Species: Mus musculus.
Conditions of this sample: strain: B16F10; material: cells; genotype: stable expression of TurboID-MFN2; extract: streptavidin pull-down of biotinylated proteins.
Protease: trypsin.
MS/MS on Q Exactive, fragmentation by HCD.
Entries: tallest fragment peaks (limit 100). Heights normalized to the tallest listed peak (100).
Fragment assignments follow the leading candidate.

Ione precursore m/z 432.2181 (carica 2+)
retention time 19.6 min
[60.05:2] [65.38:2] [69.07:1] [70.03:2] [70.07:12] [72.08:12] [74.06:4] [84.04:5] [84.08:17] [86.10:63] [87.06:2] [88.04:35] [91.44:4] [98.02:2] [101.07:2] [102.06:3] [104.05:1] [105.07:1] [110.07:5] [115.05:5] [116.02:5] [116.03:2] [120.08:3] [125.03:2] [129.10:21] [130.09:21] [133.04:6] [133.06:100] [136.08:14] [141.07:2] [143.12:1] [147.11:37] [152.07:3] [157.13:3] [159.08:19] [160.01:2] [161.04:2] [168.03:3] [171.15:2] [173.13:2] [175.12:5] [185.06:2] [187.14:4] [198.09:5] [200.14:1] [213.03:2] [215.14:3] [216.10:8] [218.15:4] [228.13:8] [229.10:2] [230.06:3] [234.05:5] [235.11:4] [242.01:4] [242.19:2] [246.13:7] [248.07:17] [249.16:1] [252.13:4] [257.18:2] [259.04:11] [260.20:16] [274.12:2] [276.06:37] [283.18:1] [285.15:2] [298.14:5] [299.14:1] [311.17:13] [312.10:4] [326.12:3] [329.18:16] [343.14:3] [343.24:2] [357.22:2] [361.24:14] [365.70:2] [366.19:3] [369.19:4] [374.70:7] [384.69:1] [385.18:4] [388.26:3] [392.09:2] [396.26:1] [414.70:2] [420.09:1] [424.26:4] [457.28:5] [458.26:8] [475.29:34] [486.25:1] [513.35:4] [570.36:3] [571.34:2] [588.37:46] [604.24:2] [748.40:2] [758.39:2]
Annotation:
y1	147.11
y2	260.20
y3	361.24
y4	475.29
y5	588.37
y6	748.40
y6(2+)	374.70
b2	276.06
b5	604.24
y1-H2O	129.10
y1-NH3	130.09
y2-H2O	242.19
y3-H2O	343.24
y4-H2O	457.28
y4-NH3	458.26
y5-H2O	570.36
y5-NH3	571.34
y6-H2O(2+)	365.70
y6-NH3(2+)	366.19
a1	88.04
a2	248.07
internal TI-CO	187.14
internal NT-H2O	198.09
internal IN-CO	200.14
internal TI	215.14
internal NT	216.10
internal IN	228.13
internal C(+57.02)I-CO	246.13
internal C(+57.02)I	274.12
internal INT-H2O	311.17
internal INT	329.18
immonium T	74.06
immonium K-NH3	84.08
immonium L/I	86.10
immonium N	87.06
immonium C(cam)	133.04
Peptide: DC(+57.02)INTIK (0.99)
PTMs: carbamidomethylation on C2
Molecular formula: C35H62N10O13S
Error: -0.2 ppm
Matched intensity: 59%
Cleavages seen: 6 of 6
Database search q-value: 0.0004
Order not shown by the fragments: none